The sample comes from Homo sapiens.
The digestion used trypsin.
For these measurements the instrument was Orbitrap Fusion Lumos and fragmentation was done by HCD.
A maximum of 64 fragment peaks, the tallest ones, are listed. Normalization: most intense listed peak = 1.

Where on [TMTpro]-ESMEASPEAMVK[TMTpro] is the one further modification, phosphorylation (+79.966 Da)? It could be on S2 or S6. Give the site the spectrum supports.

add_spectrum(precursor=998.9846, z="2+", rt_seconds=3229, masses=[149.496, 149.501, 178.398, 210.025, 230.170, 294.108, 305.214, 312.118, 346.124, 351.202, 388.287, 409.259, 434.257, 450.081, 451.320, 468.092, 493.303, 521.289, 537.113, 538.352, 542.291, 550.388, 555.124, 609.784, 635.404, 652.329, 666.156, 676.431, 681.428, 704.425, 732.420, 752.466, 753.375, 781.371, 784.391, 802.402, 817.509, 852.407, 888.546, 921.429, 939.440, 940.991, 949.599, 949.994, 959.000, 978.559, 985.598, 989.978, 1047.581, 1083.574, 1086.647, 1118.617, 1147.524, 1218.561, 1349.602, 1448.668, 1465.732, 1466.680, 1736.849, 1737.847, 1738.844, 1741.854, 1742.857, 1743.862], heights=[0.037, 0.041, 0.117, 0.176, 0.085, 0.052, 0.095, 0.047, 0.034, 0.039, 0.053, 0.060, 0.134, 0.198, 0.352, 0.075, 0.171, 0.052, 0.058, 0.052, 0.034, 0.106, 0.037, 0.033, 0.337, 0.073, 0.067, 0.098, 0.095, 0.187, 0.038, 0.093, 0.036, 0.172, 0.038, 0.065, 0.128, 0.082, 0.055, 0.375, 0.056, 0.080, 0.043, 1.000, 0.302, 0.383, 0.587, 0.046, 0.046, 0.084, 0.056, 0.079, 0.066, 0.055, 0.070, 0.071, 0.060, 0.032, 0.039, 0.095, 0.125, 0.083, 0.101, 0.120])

b3 at 652.329, b4 at 781.371 and b5 at 852.407 can be explained by S6 but not by S2. The residue carrying it is S6: [TMTpro]-ESMEAS[Phospho]PEAMVK[TMTpro].

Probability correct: 99%
Peak assignments:
| m/z | ion |
|---|---|
| 949.994 | parent-H3PO4++ |
| 978.559 | y6 |
| 921.429 | b6-H3PO4 |
| 451.320 | y1 |
| 781.371 | b4 |
| 434.257 | b1 |
| 550.388 | y2 |
| 681.428 | y3 |
| 305.214 | cleaved tag |
| 752.466 | y4 |
| 852.407 | b5 |
| 1118.617 | y8-H3PO4 |
| 652.329 | b3 |
| 1448.668 | b11-H3PO4 |
| 1349.602 | b10-H3PO4 |
| 1147.524 | b8-H3PO4 |
| 1465.732 | y11-H3PO4 |
| 1218.561 | b9-H3PO4 |
| 521.289 | b2 |
| 989.978 | parent-H2O++ |
| 1047.581 | y7-H3PO4 |
| 753.375 | a4 |